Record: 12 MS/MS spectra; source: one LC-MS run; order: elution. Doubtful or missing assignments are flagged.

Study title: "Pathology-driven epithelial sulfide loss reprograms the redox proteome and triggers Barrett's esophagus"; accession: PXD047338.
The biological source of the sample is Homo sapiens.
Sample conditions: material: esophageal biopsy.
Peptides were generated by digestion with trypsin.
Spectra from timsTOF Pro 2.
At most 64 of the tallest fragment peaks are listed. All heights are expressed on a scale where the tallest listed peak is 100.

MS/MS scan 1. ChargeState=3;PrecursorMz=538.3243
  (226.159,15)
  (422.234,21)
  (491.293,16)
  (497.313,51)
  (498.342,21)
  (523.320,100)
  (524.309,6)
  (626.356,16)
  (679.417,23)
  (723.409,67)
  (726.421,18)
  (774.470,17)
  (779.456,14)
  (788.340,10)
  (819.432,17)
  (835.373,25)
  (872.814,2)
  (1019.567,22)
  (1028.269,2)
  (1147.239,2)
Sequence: LSAKPAPPKPEPKPR
Match confidence: favoured, 80%
Neutral mass: 1611.951 Da
Assigned peaks: 497.31 b5 | 523.32 y9(2+) | 626.36 y5 | 723.41 y6

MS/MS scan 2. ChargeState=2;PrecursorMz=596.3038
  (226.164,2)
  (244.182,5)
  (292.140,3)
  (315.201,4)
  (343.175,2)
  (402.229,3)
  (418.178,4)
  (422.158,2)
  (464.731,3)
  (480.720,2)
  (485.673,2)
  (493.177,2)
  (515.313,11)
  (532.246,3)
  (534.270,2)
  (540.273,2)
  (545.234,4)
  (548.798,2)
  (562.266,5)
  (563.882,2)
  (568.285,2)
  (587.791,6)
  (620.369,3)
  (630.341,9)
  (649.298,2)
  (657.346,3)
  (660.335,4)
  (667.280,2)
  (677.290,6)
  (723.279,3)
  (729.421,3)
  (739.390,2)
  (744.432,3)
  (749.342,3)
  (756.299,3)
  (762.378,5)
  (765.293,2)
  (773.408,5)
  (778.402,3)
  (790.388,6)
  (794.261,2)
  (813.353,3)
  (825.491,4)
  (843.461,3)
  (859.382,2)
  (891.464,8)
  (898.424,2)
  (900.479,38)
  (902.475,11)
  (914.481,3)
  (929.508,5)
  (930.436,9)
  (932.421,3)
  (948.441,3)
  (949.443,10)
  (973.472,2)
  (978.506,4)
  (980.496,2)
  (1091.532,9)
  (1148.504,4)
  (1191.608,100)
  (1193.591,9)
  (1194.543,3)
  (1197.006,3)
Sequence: M[Dioxidation]KGNVDISAPK
Match confidence: probable, 90%
Mods: dioxidation on M1; Elemental formula: C49H86N14O18S; Precursor mass error: -2.9 ppm; Backbone bonds with an ion: 8 of 10; Organism: Homo sapiens; Neutral mass: 1190.593 Da
Assigned peaks: 315.20 y3 | 402.23 y4 | 515.31 y5 | 534.27 a5 | 545.23 b5-NH3 | 562.27 b5 | 587.79 parent-NH3(2+) | 630.34 y6 | 649.30 a6 | 677.29 b6 | 729.42 y7 | 762.38 a7 | 790.39 b7 | 843.46 y8 | 859.38 b8-H2O | 900.48 y9 | 930.44 b9-H2O | 948.44 b9

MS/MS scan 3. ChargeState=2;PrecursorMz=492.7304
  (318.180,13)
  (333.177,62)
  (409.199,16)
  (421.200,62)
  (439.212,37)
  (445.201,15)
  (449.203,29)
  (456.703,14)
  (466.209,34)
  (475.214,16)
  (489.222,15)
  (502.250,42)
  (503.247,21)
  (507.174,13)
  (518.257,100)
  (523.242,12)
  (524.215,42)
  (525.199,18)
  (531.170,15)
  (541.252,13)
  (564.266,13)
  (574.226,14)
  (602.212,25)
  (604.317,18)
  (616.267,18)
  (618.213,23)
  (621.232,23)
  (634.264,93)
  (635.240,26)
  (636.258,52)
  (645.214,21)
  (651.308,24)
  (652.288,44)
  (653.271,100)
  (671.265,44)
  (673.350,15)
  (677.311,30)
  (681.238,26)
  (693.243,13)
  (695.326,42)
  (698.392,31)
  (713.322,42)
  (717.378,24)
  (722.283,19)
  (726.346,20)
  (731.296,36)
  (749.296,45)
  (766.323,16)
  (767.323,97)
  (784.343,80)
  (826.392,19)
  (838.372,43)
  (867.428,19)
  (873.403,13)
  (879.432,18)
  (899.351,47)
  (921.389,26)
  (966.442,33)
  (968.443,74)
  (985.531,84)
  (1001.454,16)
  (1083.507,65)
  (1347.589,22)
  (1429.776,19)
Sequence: SLLEGQDAK plus an aluminium ion in place of three protons (+23.958 Da), site not determined
Match confidence: probable, 90%
Neutral mass: 983.446 Da
Assigned peaks: 333.18 y3 | 449.20 b4-H2O | 518.26 y5 | 652.29 b6 | 671.27 y6 | 767.32 b7 | 784.34 y7

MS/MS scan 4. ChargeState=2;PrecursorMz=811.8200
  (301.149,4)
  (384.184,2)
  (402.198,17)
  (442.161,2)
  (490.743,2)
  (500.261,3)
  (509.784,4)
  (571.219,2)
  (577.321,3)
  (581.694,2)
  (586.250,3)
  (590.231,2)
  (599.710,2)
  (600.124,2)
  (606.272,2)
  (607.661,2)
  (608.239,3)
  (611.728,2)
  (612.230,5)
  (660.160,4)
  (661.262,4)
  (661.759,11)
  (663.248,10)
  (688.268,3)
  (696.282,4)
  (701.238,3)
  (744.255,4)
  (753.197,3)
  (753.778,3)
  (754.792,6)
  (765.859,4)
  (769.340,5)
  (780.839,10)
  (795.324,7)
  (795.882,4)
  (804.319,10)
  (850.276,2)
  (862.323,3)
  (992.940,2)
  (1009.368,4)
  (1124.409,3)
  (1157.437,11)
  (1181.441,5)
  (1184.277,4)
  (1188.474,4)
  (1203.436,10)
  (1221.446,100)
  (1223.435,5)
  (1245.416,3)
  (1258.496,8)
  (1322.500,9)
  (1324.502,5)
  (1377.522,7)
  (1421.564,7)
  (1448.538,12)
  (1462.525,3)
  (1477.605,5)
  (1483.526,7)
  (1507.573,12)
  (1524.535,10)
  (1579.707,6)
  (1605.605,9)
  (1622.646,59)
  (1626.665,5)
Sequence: NSVTPDM[Dioxidation]MEEM[Oxidation]YK
Match confidence: uncertain, 40%
Could also be: NSVTPDMM[Dioxidation]EEM[Oxidation]YK, uncertain, 40%; NSVTPDM[Dioxidation]M[Oxidation]EEMYK, outside chance, 10%
Localization is not certain.
Organism: Homo sapiens; Neutral mass: 1621.625 Da
Assigned peaks (best match): 301.15 b3 | 384.18 b4-H2O | 402.20 b4 | 586.25 y4 | 661.76 y10(2+) | 754.79 y12(2+) | 1009.37 y7 | 1124.41 y8 | 1203.44 y9-H2O | 1221.45 y9 | 1258.50 y10-CH4SO | 1322.50 y10 | 1421.56 y11 | 1622.65 parent

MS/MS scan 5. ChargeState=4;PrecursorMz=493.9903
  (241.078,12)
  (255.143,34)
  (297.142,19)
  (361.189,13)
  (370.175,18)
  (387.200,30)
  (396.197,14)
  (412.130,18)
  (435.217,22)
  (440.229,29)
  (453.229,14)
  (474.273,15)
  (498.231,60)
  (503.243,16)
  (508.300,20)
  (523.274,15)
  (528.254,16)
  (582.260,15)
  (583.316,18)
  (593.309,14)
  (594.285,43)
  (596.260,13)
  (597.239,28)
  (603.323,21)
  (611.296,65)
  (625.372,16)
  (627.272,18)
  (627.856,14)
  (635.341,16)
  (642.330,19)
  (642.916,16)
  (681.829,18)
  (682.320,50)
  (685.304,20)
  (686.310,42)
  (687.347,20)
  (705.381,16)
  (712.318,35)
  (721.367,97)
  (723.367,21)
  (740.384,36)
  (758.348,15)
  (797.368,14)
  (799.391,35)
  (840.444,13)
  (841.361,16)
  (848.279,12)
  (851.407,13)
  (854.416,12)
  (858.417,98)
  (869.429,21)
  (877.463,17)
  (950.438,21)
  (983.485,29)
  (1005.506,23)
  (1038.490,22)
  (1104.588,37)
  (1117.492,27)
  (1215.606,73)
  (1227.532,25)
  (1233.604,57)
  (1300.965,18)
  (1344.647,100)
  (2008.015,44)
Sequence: GAT[Dehydrated]ASQLEEVFHSEKETK
Match confidence: outside chance, 20%
Could also be: GATAS[Dehydrated]QLEEVFHSEKETK, outside chance, 15%
Localization is not certain.
Neutral mass: 1971.932 Da
Assigned peaks (best match): 361.19 y6(2+) | 370.18 b5 | 498.23 b6 | 593.31 b7-H2O | 594.29 b7-NH3 | 681.83 y11(2+) | 721.37 y6 | 854.42 b16-H2O(2+) | 858.42 y7 | 1005.51 y8 | 1104.59 y9 | 1215.61 y10-H2O | 1233.60 y10 | 1344.65 y11-H2O

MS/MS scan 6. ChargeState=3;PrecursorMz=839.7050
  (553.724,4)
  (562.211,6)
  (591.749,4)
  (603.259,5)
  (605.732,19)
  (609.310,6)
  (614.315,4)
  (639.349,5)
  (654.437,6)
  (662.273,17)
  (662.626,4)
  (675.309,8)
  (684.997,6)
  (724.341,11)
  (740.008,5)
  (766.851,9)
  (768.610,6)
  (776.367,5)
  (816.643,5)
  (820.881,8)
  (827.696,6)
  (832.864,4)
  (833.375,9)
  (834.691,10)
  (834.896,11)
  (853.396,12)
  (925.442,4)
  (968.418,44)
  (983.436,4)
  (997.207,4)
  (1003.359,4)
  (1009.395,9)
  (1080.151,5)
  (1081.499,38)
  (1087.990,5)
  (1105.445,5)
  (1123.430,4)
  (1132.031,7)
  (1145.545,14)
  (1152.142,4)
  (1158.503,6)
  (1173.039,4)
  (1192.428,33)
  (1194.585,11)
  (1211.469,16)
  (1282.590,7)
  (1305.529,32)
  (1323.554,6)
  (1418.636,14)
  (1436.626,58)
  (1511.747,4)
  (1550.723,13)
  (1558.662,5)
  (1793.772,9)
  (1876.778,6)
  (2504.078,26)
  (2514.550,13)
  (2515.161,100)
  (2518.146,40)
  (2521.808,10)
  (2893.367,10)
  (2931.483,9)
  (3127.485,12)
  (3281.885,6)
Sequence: SSRPSM[Dioxidation]DSEGGSLLLDEDSEVFK
Match confidence: outside chance, 35%
Neutral mass: 2516.093 Da
Assigned peaks: 562.21 b11(2+) | 605.73 b12(2+) | 662.27 b13(2+) | 724.34 y6 | 766.85 b15-NH3(2+) | 832.86 b16(2+) | 853.40 y7 | 968.42 y8 | 1009.40 b9 | 1081.50 y9 | 1123.43 b11 | 1194.59 y10 | 1305.53 b13-H2O | 1323.55 b13 | 1418.64 b14-H2O | 1436.63 b14 | 1793.77 b17

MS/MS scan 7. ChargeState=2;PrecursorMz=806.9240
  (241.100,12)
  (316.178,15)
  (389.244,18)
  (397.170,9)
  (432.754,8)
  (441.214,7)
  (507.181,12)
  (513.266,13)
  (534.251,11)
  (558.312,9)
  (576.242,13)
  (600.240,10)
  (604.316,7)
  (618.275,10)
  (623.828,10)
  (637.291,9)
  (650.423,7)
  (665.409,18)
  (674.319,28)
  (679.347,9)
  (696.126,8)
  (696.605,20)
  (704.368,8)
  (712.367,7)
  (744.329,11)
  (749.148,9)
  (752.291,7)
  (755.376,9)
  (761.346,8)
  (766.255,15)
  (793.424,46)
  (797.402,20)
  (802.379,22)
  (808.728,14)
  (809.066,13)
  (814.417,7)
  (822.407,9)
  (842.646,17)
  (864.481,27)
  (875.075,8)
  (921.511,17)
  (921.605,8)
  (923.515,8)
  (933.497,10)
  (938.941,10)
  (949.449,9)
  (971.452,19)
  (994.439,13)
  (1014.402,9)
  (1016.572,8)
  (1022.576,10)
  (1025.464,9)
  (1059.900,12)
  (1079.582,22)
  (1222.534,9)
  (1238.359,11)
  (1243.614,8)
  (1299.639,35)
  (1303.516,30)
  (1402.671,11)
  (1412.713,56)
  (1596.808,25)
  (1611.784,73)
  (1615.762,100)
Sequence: SIIGM[Dioxidation]GTGAGAYILTR
Match confidence: probable, 90%
Mods: dioxidation on M5; Elemental formula: C69H117N19O23S; Precursor mass error: +2.7 ppm; Backbone bonds with an ion: 8 of 15; Organism: Homo sapiens; Neutral mass: 1611.833 Da
Assigned peaks: 389.24 y3 | 432.75 y8(2+) | 534.25 b5 | 665.41 y5 | 674.32 b7-H2O | 802.38 b9-H2O | 864.48 y8 | 921.51 y9 | 1022.58 y10 | 1079.58 y11 | 1299.64 y13 | 1412.71 y14

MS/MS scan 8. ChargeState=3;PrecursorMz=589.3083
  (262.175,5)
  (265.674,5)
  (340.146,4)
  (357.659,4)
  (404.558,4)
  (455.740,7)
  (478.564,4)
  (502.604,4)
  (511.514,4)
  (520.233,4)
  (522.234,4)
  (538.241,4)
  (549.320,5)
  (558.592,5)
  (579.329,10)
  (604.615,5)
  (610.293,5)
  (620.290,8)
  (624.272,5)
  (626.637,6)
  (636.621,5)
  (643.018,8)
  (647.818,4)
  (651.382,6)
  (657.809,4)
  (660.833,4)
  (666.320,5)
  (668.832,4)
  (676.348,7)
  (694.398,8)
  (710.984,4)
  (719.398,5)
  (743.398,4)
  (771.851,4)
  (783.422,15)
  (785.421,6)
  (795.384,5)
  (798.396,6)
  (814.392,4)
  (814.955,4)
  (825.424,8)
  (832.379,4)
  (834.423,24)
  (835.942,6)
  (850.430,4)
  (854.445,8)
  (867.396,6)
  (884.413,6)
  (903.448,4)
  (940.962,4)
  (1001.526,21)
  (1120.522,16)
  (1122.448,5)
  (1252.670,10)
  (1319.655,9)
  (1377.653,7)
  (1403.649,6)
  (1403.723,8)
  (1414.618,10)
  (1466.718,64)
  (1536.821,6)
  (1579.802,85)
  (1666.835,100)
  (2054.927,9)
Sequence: VSLDVNHFAPD[Dehydrated]ELTVK
Match confidence: outside chance, 15%
Could also be: VSLDVNHFAPDELT[Dehydrated]VK, outside chance, 10%; VSLDVNHFAPDE[Dehydrated]LTVK, outside chance, 10%
Localization is not certain.
Neutral mass: 1764.903 Da
Assigned peaks (best match): 340.15 D[Dehydrated]EL internal | 676.35 y12(2+) | 783.42 y7 | 1001.53 y9 | 1466.72 y13 | 1579.80 y14 | 1666.84 y15

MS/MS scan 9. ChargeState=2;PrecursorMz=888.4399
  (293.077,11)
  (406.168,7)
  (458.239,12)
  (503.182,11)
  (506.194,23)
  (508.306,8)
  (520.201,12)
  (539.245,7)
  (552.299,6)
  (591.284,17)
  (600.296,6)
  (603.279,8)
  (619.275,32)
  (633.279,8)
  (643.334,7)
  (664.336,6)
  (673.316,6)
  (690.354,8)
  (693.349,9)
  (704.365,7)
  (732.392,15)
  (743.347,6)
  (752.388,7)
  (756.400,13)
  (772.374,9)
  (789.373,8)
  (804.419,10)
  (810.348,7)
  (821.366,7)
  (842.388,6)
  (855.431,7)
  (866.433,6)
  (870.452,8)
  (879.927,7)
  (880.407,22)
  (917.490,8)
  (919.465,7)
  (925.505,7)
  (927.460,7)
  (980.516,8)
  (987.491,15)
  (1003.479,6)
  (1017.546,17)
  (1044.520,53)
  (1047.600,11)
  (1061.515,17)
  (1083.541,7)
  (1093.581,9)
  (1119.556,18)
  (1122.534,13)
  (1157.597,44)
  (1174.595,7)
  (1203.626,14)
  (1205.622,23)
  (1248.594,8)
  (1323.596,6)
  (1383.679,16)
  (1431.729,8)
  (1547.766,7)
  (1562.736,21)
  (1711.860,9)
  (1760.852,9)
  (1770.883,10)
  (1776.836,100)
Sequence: VNEM[Dioxidation]IIGGGM[Oxidation]AFTFLK
Match confidence: uncertain, 40%
Neutral mass: 1774.865 Da
Assigned peaks: 506.19 b4 | 508.31 y4 | 520.20 NEM[Dioxidation]I internal | 619.28 b5 | 789.37 b7 | 855.43 y7-H2O | 879.93 parent-NH3(2+) | 980.52 y10-CH4SO | 987.49 y9 | 1044.52 y10 | 1157.60 y11 | 1562.74 y14

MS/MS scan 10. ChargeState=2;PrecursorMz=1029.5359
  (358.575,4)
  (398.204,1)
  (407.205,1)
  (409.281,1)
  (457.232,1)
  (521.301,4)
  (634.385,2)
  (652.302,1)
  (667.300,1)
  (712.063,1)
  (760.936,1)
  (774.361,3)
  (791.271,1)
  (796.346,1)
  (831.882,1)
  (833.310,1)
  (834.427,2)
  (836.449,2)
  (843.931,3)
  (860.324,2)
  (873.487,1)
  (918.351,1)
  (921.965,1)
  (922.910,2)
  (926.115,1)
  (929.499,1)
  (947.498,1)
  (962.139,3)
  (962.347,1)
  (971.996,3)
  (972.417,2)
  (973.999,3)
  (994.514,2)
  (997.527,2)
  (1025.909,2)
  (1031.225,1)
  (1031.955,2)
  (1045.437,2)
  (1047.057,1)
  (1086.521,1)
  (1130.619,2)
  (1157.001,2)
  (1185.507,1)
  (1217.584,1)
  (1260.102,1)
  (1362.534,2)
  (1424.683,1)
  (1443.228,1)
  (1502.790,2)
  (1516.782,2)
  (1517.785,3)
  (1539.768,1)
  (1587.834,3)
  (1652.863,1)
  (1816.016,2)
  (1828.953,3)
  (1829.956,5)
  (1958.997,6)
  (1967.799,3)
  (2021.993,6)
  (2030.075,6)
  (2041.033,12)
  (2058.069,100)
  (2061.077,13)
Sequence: no peptide assigned
Neutral mass: 2057.057 Da

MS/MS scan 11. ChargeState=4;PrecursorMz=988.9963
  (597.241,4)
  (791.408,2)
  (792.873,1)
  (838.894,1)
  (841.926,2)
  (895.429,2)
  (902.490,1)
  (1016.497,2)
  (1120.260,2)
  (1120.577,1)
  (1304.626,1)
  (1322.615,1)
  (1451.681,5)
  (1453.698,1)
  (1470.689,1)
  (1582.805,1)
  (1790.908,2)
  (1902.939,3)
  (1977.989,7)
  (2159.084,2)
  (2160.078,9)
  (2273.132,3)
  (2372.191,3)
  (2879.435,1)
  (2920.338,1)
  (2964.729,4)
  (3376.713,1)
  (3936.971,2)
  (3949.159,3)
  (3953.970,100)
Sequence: QELNEPPKQST[Dehydrated]SFLVLQEILESEEKGDPNKPSGFR
Match confidence: outside chance, 10%
Could also be: QELNEPPKQS[Dehydrated]TSFLVLQEILESEEKGDPNKPSGFR, outside chance, 10%; QELNEPPKQSTS[Dehydrated]FLVLQEILESEEKGDPNKPSGFR, outside chance, 10%
Localization is not certain.
Neutral mass: 3951.956 Da
Assigned peaks (best match): 597.24 b5-NH3 | 791.41 b14(2+) | 838.89 y15(2+) | 895.43 y16(2+) | 902.49 y8 | 1016.50 y18(2+) | 1304.63 b12-NH3 | 1451.68 b13-NH3 | 1902.94 y17 | 2160.08 y19 | 2273.13 y20 | 2372.19 y21 | 2879.44 b25

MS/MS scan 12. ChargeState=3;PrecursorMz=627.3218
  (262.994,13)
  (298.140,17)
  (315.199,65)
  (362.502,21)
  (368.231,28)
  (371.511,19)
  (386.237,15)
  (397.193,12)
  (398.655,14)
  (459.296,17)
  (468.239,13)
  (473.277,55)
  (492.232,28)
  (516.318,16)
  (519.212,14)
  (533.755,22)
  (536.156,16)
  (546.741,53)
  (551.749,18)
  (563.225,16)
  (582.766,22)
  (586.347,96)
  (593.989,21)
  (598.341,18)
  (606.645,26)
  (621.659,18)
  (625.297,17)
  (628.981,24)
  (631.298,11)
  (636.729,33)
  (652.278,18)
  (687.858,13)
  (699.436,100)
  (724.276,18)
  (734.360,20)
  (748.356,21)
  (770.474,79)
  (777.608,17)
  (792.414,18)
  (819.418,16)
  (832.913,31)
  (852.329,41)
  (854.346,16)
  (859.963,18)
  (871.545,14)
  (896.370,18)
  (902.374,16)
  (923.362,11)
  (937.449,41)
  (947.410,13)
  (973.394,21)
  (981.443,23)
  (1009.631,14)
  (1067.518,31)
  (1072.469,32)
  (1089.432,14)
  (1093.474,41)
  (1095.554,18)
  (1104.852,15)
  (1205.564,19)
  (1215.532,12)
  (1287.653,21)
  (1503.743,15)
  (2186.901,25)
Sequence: TLDNLADELTAILSAPAK with an aluminium ion in place of three protons (+23.958 Da) (unlocalised)
Match confidence: uncertain, 40%
Neutral mass: 1878.944 Da
Assigned peaks: 315.20 y3 | 386.24 y4 | 473.28 y5 | 586.35 y6 | 621.66 parent-NH3(3+) | 652.28 b6 | 699.44 y7 | 770.47 y8 | 896.37 b8 | 1093.47 b10-NH3